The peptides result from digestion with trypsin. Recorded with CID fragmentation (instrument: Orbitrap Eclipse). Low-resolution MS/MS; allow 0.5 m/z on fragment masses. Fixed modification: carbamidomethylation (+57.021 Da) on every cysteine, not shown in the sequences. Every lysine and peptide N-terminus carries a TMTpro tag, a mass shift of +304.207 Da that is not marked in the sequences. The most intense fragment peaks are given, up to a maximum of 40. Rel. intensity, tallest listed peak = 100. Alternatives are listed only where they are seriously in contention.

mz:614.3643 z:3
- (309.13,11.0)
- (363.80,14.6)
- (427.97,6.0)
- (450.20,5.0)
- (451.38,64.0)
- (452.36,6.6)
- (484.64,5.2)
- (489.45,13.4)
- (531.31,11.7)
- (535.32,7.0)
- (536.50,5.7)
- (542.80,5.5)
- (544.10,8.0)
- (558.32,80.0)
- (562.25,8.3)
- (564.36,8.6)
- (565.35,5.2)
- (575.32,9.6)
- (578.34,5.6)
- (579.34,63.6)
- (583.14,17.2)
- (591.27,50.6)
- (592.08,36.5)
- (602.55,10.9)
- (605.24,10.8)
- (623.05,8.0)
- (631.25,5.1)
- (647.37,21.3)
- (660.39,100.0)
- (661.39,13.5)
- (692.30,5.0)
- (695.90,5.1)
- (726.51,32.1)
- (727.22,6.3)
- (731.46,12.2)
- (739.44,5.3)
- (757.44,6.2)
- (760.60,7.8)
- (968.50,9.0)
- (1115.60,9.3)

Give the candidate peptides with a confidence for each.
LLEPPNFFQK - near certain

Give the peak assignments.
363.80 -> y(3)^2, 427.97 -> b(5)^2, 451.38 -> y(1), 452.36 -> y(1)+i, 484.64 -> b(6)^2, 531.31 -> b(2), 542.80 -> y(6)^2, 558.32 -> b(7)^2, 562.25 -> y(2)-NH3, 579.34 -> y(2), 591.27 -> y(7)^2, 623.05 -> b(8)-H2O^2, 660.39 -> b(3), 661.39 -> b(3)+i, 695.90 -> b(9)^2, 726.51 -> y(3), 739.44 -> b(4)-H2O, 757.44 -> b(4), 968.50 -> b(6), 1115.60 -> b(7)

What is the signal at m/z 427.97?
mz=427.97; ion=b(5)^2; description=the first 5 residues (LLEPP), charge 2+

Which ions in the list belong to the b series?
b2, b3, b4, b5, b6, b7 and b9.

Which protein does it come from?
Poly(A) polymerase gamma (PAPOLG, Q9BWT3), residues 360 to 369.

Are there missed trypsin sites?
Missed cleavages: none.